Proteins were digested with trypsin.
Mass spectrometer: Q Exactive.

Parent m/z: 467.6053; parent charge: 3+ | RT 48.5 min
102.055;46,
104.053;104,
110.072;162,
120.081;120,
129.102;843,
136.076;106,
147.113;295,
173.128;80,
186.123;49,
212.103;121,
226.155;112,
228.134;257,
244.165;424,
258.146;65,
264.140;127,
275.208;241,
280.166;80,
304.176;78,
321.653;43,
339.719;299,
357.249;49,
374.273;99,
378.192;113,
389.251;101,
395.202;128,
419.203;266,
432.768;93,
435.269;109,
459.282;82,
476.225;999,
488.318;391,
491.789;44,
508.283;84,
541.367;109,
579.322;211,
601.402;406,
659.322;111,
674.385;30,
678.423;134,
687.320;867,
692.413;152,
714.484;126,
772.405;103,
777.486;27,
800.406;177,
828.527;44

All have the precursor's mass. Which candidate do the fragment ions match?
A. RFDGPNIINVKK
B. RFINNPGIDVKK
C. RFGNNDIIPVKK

Candidate A: RFDGPNIINVKK.

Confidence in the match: 99%
Assigned peaks:
- 147.113: y1
- 275.208: y2
- 374.273: y3
- 488.318: y4
- 601.402: y5
- 714.484: y6
- 828.527: y7
- 304.176: b2
- 419.203: b3
- 476.225: b4
- 687.320: b6
- 800.406: b7
- 129.102: y1-H2O
- 357.249: y3-NH3
- 659.322: a6
- 772.405: a7
- 212.103: internal-PN
- 228.134: internal-NI
- 120.081: imm(F)